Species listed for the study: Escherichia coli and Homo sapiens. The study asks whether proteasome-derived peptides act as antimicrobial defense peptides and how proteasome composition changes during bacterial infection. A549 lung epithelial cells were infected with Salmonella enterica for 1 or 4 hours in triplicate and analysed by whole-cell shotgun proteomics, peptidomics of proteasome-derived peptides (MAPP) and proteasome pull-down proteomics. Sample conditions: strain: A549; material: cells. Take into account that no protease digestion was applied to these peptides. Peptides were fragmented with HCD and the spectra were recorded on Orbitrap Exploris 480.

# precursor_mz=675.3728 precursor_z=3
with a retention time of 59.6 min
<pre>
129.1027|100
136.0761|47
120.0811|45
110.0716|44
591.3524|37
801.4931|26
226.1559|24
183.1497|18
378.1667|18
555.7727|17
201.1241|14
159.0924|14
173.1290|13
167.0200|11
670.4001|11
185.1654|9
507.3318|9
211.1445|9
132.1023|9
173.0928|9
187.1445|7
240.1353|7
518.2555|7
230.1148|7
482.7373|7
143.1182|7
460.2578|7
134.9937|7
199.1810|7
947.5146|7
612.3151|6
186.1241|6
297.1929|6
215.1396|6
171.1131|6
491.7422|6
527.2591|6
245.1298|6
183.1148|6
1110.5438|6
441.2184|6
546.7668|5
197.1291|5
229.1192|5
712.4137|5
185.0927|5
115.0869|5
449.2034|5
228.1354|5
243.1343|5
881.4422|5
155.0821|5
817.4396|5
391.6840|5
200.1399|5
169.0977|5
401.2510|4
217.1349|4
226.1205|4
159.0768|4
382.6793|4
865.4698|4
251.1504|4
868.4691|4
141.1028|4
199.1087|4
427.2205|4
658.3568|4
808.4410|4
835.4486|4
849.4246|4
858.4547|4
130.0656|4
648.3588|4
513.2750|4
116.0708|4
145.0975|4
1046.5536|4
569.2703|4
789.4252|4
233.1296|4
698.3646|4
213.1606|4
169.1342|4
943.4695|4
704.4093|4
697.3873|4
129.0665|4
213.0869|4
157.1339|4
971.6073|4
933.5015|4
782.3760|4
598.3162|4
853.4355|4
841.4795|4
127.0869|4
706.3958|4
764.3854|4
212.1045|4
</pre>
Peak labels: y1 +I (132.10); y5 (591.35); y7 +PL (801.49); y7++ (401.25); y9 +GL (971.61); b8 (782.38); b8++ (391.68); b9 +V (881.44); b9++ (441.22); b10++ +T (491.74); b11++ +A (527.26); b12 +G (1110.54); b12++ (555.77); b13++ +L (612.32); b18++ (865.47); y14-NH3++ (712.41); b8-H2O++ (382.68); b9-CH4SO (817.44); b10-H2O++ (482.74); b11-H2O++ (518.26); b12-H2O++ (546.77); a9 (853.44); GGP internal (212.10); TAG internal (230.11); PKA internal (297.19); PKAY internal (460.26); PLPKA internal (507.33); immonium H (110.07); immonium Y (136.08)
Peptide call: KM(ox)HGGGPTVTAGLPLPKAYI (highly likely, 90%)
Mods: oxidation on M2
Theoretical neutral mass: 2023.0925 Da
Precursor error: +2.0 ppm
Bond coverage: 9 of 19
From protein: C-1-tetrahydrofolate synthase, cytoplasmic (MTHFD1, P11586)
Position in protein: 705-724
Observed mass: 2023.097 Da
Order not shown by the fragments: K1-T8, P14-L15, P16-A18